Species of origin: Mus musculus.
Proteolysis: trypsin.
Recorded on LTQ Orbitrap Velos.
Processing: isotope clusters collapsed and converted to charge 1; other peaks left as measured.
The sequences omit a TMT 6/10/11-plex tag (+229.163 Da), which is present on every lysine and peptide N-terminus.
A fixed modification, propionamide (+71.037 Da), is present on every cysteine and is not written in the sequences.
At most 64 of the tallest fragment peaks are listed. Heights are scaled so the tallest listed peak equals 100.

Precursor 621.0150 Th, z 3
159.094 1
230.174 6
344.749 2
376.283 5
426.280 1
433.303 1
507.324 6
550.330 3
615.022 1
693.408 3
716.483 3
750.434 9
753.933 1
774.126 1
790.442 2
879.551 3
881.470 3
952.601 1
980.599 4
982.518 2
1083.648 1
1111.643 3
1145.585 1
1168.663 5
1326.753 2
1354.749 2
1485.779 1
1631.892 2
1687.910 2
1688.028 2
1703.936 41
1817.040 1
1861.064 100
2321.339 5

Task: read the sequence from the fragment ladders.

The neutral mass of the precursor (m/z 621.0150, 3+) is 1860.023 Da.

Start at 19.018 (water plus a proton) and follow the y series from the C-terminus:
y1 376.283: +357.265 = K(+229.16)
y2 507.324: +131.041 = M
y3 693.408: +186.084 = W
y4 750.434: +57.026 = G
y5 881.470: +131.036 = M
y6 982.518: +101.048 = T
y7 1145.585: +163.067 = Y
Remaining mass between the last y ion and MH+: 715.45 = a gap that may be E + K(+229.16), after taking off the terminal +229.16 (this step gives no order)

b ions in order from the N-terminus, measured from a proton (1.007):
b2 716.483: +715.476 = a gap that may be E + K(+229.16), after taking off the terminal +229.16 (this step gives no order)
b3 879.551: +163.068 = Y
b4 980.599: +101.048 = T
b5 1111.643: +131.044 = M
b6 1168.663: +57.020 = G
b7 1354.749: +186.086 = W
b8 1485.779: +131.030 = M
The last b ion falls 357.24 short of MH+ minus water, which corresponds to K(+229.16)

That gives <gap 715.476>YTMGWMK; these steps do not settle the rest.

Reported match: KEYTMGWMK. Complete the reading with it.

715.476 Da is [TMT6plex]-K[TMT6plex]E, whose residues add up to 715.463.
The peptide's calculated mass is 1860.025 Da.

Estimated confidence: 99%
What each peak is:
Imm-W 159.094
tag ion 230.174
y1 376.283
y2 507.324
precursor-H2O^3+ 615.022
y3 693.408
b2 716.483
y4 750.434
b3 879.551
y5 881.470
a4 952.601
b4 980.599
y6 982.518
a5 1083.648
b5 1111.643
y7 1145.585
b6 1168.663
a7 1326.753
b7 1354.749
b8 1485.779
precursor 1861.064